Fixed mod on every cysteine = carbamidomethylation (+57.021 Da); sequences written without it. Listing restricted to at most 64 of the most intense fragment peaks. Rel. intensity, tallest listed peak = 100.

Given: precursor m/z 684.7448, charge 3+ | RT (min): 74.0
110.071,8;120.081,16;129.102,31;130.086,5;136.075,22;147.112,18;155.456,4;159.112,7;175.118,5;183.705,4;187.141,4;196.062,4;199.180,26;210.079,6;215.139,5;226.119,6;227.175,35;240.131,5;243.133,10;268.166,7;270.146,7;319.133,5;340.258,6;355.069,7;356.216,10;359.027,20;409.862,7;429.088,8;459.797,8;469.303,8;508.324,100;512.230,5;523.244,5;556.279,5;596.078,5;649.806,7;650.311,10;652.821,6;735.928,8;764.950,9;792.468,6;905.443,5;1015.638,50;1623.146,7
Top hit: ILLEIATAPDPPPRPKPVK
Confidence: 0.90
PTMs: none | Molecular formula: C96H162N24O25 | Theoretical neutral mass: 2051.2143 Da | Precursor mass error: -0.8 ppm | Explained intensity: 61% | Cleavages seen: 7 of 18 | Precursor neutral mass: 2051.213 Da
Annotated peaks:
ion	m/z
y1 +K	147.11
y8++	459.80
y9 +P	1015.64
y9++	508.32
y14++	735.93
y15++ +I	792.47
b2 +IL	227.18
b3 +L	340.26
b4 +E	469.30
y1-H2O	129.10
y1-NH3	130.09
a2	199.18
int(LE-CO)	215.14
int(LE)	243.13
int(TAP)	270.15
int(LLE)	356.22

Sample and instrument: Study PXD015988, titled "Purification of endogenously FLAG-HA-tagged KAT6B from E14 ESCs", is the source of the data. Organism: Mus musculus. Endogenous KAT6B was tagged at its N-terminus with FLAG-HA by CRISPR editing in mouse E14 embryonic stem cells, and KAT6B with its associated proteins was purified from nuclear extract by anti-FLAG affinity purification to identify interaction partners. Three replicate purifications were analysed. Conditions of this sample: strain: E14 embryonic stem cells; material: nuclear extract; genotype: endogenous N-terminal FLAG-HA-tagged Kat6b; treatment: FLAG affinity purification, bait KAT6B; extract: anti-FLAG pull-down eluate, in-gel trypsin digest. Digestion enzyme: trypsin. Recorded with HCD fragmentation (instrument: Orbitrap Fusion Lumos).